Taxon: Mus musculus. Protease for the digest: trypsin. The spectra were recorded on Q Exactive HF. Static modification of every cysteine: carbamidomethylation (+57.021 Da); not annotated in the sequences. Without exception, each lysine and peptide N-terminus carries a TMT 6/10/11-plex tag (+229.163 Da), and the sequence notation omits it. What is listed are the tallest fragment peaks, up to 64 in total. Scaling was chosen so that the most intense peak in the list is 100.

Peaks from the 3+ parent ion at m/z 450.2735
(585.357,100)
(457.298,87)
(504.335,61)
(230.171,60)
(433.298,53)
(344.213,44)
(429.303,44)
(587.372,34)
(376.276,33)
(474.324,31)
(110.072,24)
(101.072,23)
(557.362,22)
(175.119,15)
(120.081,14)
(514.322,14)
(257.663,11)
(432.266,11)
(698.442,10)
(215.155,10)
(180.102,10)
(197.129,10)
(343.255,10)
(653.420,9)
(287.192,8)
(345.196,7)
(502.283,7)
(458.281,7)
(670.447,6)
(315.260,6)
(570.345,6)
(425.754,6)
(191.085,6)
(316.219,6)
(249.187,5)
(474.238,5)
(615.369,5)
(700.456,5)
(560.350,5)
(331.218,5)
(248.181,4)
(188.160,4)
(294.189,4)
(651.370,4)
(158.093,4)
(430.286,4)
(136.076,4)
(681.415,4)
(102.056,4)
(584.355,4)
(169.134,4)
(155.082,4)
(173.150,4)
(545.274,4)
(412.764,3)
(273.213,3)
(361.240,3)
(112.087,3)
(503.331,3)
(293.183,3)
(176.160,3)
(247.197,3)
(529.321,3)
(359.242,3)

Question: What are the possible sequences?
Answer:
1. GGIQIM[Oxidation]AGK | 99%

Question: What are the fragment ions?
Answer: b4 = 585.357; b3 = 457.298; y3 = 504.335; tag ion = 230.171; y2 = 433.298; b2 = 344.213; a3 = 429.303; y4-64 = 587.372; y1 = 376.276; Imm-Q = 101.072; a4 = 557.362; b5 = 698.442; b1 = 287.192; a5 = 670.447; a2 = 316.219; y5-64 = 700.456; y4 = 651.370; b5-17 = 681.415

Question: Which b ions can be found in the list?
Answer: b1, b2, b3, b4 and b5.

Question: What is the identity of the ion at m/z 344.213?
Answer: The signal at m/z 344.213 corresponds to b2, namely the first 2 residues (GG), charge 1+.

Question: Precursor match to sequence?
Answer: m/z (calc) = 450.2723; error = +2.7 ppm.